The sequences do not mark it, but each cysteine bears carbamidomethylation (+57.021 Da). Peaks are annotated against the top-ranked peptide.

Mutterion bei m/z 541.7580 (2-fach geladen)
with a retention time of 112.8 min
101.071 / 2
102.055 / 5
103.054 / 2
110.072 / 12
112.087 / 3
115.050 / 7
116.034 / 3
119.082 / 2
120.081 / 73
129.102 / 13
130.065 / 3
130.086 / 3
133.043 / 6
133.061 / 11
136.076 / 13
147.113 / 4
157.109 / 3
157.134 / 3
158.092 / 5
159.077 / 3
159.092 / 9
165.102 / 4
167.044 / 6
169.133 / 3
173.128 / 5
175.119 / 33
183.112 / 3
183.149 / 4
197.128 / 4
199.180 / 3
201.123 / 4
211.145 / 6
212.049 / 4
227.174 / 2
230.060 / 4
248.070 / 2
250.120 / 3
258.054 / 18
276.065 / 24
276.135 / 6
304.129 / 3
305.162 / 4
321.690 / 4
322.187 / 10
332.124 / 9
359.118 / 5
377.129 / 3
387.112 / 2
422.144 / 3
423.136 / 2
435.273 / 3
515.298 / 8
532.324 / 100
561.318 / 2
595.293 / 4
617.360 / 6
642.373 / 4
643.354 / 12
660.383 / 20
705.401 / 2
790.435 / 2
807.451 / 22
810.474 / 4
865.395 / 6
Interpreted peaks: [(175.119, "y1"), (322.187, "y2"), (435.273, "y3"), (532.324, "y4"), (660.383, "y5"), (807.451, "y6"), (116.034, "b1"), (276.065, "b2"), (423.136, "b3"), (157.109, "y1-H2O"), (158.092, "y1-NH3"), (305.162, "y2-NH3"), (515.298, "y4-NH3"), (643.354, "y5-NH3"), (258.054, "b2-H2O"), (248.070, "a2"), (183.149, "int. PL-CO"), (211.145, "int. PL"), (276.135, "int. FQ"), (101.071, "imm Q"), (112.087, "imm R-NH3"), (120.081, "imm F"), (133.043, "imm C(cam)")]
Proposed peptide: (fo)-SCFQPLFR (80%); S(fo)CFQPLFR (10%)
Neutral mass: 1081.501 Da

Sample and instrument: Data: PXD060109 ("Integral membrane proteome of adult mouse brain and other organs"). The sample was taken from Mus musculus. Proteolysis was carried out with trypsin.